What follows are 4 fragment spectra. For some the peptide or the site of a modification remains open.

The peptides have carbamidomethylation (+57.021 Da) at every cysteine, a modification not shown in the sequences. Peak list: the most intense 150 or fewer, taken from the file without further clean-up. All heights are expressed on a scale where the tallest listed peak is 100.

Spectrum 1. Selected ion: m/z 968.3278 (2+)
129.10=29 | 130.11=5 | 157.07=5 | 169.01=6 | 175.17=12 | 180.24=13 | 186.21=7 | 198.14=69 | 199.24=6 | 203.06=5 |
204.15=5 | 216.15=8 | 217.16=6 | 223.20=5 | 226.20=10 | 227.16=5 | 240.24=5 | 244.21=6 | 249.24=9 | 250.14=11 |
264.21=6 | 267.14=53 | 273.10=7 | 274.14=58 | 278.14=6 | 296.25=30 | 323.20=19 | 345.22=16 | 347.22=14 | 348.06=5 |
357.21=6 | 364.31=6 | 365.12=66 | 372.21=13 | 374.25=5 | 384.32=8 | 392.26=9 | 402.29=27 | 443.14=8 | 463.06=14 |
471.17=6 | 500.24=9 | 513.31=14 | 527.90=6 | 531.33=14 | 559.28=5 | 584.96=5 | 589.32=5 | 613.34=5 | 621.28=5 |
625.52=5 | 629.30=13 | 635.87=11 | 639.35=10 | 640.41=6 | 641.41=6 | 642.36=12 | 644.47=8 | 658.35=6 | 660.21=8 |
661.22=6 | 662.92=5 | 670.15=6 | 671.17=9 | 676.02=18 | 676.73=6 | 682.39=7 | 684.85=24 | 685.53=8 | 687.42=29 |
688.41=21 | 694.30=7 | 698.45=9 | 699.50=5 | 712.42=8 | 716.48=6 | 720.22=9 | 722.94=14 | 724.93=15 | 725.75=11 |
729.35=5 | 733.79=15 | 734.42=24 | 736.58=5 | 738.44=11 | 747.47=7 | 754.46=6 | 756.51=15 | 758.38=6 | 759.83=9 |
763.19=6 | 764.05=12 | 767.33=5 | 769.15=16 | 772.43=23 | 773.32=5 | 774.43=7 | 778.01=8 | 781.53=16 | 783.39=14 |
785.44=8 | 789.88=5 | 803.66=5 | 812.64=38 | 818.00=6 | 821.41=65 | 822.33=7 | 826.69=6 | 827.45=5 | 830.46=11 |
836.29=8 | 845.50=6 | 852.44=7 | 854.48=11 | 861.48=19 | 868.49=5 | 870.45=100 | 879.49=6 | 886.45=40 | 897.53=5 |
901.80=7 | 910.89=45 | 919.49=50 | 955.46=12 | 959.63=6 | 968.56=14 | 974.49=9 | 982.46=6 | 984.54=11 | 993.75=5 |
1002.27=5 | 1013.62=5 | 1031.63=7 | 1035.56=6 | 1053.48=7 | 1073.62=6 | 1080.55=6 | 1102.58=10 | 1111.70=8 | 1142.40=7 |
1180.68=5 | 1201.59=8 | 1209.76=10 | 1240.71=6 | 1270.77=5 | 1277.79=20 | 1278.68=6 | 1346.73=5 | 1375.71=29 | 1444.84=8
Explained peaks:
198.14,b2-98
365.12,b3-98
274.14,y3-98
919.49,prec-98^2
886.45,y9-98
296.25,b2
1375.71,y13-98
687.42,b6-98
402.29,y5-98
345.22,y4-98
733.79,b13-98^2
531.33,y6-98
463.06,b3
629.30,y6
372.21,y3
175.17,y2-98
854.48,b7-98
984.54,y9
698.45,b12-98^2
500.24,y5
785.44,b6
660.21,y7-98
443.14,y4
1053.48,y10-98
273.10,y2
278.14,b2-18
758.38,y7
1080.55,b9-98
559.28,b5-98
767.33,b6-18
Best candidate: S[+79.9663]KS[+79.9663]PPKS[+79.9663]PEEEGAVS[+79.9663]S (confidence 65%) or S[+79.9663]KS[+79.9663]PPKS[+79.9663]PEEEGAVSS[+79.9663] (confidence 35%)
Organism: Homo sapiens

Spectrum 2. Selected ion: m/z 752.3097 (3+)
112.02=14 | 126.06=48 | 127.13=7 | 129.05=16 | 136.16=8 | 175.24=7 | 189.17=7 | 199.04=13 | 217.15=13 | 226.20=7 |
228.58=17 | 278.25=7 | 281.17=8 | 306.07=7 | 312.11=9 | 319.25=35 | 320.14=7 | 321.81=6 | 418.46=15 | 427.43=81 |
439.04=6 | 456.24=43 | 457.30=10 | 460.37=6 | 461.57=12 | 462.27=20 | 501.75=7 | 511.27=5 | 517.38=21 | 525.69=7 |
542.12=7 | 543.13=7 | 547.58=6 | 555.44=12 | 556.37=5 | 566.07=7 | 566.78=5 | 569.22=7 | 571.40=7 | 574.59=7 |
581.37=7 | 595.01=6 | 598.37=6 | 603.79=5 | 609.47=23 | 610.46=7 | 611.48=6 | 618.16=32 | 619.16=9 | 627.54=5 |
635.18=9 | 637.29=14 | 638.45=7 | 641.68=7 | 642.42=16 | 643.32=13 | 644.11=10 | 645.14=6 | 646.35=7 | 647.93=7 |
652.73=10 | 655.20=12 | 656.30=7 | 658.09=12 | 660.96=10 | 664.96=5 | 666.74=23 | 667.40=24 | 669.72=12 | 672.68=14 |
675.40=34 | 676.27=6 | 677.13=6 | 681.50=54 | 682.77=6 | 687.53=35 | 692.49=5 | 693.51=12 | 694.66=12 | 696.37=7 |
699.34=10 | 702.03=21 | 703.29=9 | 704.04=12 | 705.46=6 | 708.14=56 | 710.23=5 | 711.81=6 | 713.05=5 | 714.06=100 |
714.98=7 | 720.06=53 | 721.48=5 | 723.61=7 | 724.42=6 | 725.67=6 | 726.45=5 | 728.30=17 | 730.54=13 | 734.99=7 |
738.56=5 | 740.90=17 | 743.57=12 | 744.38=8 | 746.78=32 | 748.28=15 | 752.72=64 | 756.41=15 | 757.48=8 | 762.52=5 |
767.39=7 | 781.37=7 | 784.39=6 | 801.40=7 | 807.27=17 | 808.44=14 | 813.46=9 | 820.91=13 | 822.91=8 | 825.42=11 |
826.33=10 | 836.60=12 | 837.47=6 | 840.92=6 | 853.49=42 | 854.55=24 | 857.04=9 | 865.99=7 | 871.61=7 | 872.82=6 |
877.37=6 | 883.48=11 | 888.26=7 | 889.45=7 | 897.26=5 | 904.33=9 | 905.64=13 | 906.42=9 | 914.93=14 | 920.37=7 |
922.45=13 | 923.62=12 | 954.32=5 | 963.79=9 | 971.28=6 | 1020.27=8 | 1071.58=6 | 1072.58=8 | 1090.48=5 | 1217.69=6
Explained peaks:
427.43,y8^2
720.06,prec-98^3
456.24,y4
853.49,y8
319.25,y3
746.78,prec-18^3
854.55,y8 13C
609.47,b11-18^2 or y11-18^2
666.74,y12^2
702.03,b12^2
807.27,b14^2
642.42,y6
756.41,y7 or b7
922.45,b9-98 or y9-98
199.04,b2-18
217.15,b2
555.44,y5
655.20,b6
825.42,b8-98
457.30,y4 13C
652.73,b12-98^2
963.79,y17^2
312.11,b3-18
189.17,a2
175.24,y1
656.30,b6 13C
556.37,y5 13C
Best candidate: ESLSTHTS[+79.9663]PSQS[+79.9663]PNSVHGSR (confidence 30%) or ESLS[+79.9663]THTSPSQS[+79.9663]PNSVHGSR (confidence 30%) or ESLST[+79.9663]HTSPSQS[+79.9663]PNSVHGSR (confidence 20%) or ESLSTHT[+79.9663]SPSQS[+79.9663]PNSVHGSR (confidence 10%)
Organism: Homo sapiens

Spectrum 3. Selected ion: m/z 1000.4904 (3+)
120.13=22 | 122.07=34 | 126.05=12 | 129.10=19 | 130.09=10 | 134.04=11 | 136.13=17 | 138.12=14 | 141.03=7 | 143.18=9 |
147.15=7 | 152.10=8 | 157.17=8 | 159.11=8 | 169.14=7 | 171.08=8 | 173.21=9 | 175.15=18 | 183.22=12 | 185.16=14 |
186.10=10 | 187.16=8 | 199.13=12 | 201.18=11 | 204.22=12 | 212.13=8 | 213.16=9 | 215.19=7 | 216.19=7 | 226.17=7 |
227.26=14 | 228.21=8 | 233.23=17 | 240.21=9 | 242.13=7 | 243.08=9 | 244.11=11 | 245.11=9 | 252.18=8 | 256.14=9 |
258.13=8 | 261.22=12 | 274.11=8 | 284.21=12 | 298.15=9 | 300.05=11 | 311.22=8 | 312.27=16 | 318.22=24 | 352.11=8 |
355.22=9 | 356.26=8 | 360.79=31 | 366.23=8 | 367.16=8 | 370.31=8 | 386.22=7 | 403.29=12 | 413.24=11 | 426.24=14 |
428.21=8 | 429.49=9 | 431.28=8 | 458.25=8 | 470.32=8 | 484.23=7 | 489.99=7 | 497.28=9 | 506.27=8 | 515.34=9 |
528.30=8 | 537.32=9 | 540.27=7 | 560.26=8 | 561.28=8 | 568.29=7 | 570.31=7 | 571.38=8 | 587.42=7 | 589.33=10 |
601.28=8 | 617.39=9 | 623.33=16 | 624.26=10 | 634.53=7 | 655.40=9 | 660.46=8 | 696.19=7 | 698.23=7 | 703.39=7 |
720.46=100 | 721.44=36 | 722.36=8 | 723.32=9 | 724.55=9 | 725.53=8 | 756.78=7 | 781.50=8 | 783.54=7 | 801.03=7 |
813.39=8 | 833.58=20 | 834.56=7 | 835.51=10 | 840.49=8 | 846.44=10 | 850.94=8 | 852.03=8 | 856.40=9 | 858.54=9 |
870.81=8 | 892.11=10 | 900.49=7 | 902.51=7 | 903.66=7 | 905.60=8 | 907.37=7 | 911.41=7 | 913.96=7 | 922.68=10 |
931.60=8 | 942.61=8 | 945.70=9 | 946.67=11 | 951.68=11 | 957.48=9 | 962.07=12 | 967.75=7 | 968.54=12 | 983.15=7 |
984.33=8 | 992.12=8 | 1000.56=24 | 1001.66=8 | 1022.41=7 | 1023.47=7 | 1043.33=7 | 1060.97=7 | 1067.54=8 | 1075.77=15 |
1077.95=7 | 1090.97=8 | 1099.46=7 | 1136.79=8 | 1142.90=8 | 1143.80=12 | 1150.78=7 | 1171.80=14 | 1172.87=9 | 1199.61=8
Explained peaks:
720.46,y6
721.44,y6 13C
360.79,y6^2
318.22,b3
120.13,F immonium
833.58,y7
175.15,y1
233.23,a2
623.33,y5
312.27,y2 or y5^2
1171.80,y25-98^2
1143.80,y23^2
261.22,b2
403.29,a4
946.67,y8
413.24,y3
589.33,a6
858.54,b9
856.40,y15^2 or b20-98^2
617.39,b6
840.49,b9-18
905.60,b20^2
560.26,b5
431.28,b4
703.39,y6-17
834.56,y7 13C
Best candidate: LFGLEGPGSASSAGGGLS[+79.9663]PSDELLPPLTHR (confidence 75%) or LFGLEGPGSASSAGGGLSPS[+79.9663]DELLPPLTHR (confidence 25%)
Organism: Homo sapiens

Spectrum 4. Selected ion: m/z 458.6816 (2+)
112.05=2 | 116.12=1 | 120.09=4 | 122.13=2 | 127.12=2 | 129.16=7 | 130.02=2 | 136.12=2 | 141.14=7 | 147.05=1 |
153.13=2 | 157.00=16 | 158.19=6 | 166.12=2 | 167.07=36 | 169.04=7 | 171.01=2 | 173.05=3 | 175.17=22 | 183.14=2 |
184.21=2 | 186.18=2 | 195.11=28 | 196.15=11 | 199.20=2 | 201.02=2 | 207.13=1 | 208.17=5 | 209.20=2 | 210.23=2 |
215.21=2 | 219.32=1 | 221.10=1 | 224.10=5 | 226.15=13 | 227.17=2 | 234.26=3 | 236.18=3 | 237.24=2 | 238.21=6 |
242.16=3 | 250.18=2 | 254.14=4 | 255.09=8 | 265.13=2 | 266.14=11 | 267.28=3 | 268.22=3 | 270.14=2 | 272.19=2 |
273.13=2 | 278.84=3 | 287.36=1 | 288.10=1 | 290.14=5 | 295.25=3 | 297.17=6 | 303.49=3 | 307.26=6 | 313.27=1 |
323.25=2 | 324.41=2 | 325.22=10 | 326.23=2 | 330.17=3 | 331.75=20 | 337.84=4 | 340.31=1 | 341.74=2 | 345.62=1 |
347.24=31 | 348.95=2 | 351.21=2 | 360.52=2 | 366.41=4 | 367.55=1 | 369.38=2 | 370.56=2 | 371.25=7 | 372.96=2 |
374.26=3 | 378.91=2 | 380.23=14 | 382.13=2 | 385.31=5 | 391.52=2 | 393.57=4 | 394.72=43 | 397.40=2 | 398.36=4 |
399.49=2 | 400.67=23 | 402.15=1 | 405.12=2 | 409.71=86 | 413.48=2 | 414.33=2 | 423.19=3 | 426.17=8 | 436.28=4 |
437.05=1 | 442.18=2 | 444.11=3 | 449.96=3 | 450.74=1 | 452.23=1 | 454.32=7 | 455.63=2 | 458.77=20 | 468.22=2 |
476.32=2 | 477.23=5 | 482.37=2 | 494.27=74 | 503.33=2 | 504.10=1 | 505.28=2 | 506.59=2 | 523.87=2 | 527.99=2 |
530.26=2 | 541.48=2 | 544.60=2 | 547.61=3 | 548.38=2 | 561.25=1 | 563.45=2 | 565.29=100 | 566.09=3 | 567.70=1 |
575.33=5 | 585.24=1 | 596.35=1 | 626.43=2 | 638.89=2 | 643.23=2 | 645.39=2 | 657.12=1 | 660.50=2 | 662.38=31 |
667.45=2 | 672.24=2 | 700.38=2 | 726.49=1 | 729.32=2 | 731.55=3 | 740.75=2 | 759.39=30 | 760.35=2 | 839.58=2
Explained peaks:
565.29,y5
409.71,prec-98^2
494.27,y4
662.38,y6
347.24,y3
175.17,y1
331.75,y6^2
157.00,b2-98
325.22,b4-98
255.09,b2
290.14,y2
477.23,y4-17
120.09,F immonium
254.14,b3-98
330.17,y3-17
423.19,b4
273.13,y2-17
Best candidate: SS[+79.9663]PAFGDR (confidence 75%) or S[+79.9663]SPAFGDR (confidence 25%)
Organism: Homo sapiens

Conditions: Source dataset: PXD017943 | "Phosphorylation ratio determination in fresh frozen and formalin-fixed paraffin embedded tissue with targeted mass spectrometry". Sample: Homo sapiens. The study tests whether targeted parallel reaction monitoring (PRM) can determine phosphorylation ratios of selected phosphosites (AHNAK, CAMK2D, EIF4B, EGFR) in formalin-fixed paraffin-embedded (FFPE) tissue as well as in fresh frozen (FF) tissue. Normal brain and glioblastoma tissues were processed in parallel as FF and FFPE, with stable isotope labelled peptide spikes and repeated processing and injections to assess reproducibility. Spectra from Orbitrap Fusion Lumos. Fragments were measured at unit resolution, so match them within 0.5 m/z.